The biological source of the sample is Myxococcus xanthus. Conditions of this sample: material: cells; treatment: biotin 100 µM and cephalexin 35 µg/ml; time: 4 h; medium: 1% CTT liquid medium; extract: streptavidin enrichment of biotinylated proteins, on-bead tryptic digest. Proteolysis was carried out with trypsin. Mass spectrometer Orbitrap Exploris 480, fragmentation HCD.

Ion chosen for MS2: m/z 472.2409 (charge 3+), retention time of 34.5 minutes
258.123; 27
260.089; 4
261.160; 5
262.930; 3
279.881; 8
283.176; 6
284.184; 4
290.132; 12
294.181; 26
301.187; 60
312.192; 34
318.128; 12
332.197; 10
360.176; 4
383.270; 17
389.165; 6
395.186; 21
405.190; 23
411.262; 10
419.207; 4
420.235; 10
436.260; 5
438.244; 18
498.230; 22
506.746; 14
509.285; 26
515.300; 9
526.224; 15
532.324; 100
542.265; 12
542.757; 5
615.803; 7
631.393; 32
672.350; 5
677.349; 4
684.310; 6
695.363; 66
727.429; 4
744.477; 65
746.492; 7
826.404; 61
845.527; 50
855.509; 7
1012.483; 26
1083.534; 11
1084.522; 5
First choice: ALFAWMWAHPGK
Chance of being right: 0.99
Alternatives: none close
Formula: C70H95N17O13S
Calculated monoisotopic mass: 1413.7016 Da
Cleavages seen: 9 of 11
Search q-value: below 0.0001
Species: Myxococcus xanthus
Measured neutral mass: 1413.701 Da
Order not fixed by the main ion series: P10-K12
Annotated peaks: y3 = 301.187, y4 = 438.244, y5 = 509.285, y6 = 695.363, y7 = 826.404, y8 = 1012.483, y8 2+ = 506.746, y9 = 1083.534, y9 2+ = 542.265, y10 2+ = 615.803, y11 2+ = 672.350, b3 = 332.197, y3-H2O = 283.176, y4-H2O = 420.235, y7-NH3 2+ = 405.190, y8-NH3 2+ = 498.230, AW internal = 258.123, LF internal = 261.160, WM-CO internal = 290.132, WM internal = 318.128, AWM internal = 389.165, WAH internal = 395.186, MWAH internal = 526.224